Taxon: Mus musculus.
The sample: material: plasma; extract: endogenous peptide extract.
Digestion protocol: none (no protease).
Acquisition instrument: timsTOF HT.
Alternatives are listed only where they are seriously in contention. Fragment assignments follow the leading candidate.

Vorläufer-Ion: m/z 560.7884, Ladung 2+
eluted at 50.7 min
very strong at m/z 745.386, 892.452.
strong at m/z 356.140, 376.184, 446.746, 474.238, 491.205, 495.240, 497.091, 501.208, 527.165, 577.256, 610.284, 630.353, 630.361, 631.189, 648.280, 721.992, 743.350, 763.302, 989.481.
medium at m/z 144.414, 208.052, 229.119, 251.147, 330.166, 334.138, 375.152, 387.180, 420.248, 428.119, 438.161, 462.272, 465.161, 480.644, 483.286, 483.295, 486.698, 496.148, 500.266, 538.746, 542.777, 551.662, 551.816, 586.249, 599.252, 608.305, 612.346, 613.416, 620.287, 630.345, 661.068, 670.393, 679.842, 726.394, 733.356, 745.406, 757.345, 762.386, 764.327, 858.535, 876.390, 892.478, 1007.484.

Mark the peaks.
483.295	y4+
630.361	y5+
745.386	y6+
892.452	y7+
1007.484	y8+
229.119	b2+
376.184	b3+
491.205	b4+
876.390	b7+
989.481	b8+
495.240	b8++
612.346	y5-H2O+
501.208	internal-DFTH

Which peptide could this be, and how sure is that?
IDFDFTHLL (0.99)